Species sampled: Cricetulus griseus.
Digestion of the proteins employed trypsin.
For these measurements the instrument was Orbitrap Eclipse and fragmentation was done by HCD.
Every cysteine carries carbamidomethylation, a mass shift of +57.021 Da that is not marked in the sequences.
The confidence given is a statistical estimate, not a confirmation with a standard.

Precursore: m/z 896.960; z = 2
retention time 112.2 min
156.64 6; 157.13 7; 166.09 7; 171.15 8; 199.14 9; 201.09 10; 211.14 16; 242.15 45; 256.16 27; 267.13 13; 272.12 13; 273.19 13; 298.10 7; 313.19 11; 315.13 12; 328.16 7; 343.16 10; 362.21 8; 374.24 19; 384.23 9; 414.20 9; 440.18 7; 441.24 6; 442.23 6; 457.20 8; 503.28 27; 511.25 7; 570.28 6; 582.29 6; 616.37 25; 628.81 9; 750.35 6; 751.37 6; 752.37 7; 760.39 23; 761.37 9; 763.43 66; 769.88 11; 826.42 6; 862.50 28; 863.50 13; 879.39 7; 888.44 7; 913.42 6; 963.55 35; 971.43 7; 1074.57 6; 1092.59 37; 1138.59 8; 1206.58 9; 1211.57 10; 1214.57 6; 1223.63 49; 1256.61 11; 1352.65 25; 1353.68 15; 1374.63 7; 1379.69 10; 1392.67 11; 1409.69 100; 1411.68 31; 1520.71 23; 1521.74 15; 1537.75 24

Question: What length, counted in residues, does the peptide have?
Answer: 16 residues long.

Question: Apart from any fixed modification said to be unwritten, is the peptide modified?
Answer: No, none.

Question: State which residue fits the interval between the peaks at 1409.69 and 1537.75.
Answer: Gap: 128.06 | Match: glutamine (Q) | Residue mass: 128.06

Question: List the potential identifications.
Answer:
- AAIQGEMETVFLENLK [very high, 99%]

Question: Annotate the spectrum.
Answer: 1409.69 y12 | 763.43 y6 | 1223.63 y10 | 242.15 int IQ | 1092.59 y9 | 963.55 y8 | 862.50 y7 | 256.16 b3 | 503.28 y4 | 616.37 y5 | 1537.75 y13 | 1520.71 y13-NH3 | 374.24 y3 | 315.13 int QGE | 1392.67 y12-NH3 | 313.19 int AIQ | 384.23 b4 | 888.44 precursor-NH3++ | 1074.57 y9-H2O | 570.28 b6 | 441.24 b5

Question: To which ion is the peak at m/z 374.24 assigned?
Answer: Ion: y3. m/z: 374.24. Corresponds to the last 3 residues (NLK), charge 1+.